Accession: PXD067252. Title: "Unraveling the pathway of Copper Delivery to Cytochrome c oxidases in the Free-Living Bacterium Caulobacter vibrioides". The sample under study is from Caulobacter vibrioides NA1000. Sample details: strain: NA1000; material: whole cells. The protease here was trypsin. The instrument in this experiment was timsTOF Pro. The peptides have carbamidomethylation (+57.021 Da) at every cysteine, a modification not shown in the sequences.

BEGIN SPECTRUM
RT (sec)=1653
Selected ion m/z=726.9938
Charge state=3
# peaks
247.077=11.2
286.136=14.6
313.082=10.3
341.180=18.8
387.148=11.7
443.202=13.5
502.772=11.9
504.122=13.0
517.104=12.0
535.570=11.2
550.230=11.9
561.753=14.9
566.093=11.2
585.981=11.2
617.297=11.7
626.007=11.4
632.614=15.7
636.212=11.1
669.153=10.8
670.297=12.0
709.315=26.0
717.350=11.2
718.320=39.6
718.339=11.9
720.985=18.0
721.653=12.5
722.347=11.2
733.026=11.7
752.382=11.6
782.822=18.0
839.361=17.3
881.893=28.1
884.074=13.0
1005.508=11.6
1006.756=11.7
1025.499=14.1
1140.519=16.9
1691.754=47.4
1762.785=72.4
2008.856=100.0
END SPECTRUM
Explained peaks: 247.077: internal DM; 286.136: b3; 709.315: y12-H2O^2+; 718.320: y12^2+; 720.985: prec-H2O^3+; 881.893: y15^2+; 1140.519: y9; 1691.754: y14; 1762.785: y15; 2008.856: y17
Sequence: GIDMAQQGTHPNHWCMAPK
Chance of being right: 90%
PTMs: only the fixed ones
Precursor error: +1.8 ppm
Intensity explained: 50%
Bond coverage: 6 of 18
Species: Caulobacter vibrioides
Neutral mass: 2177.960 Da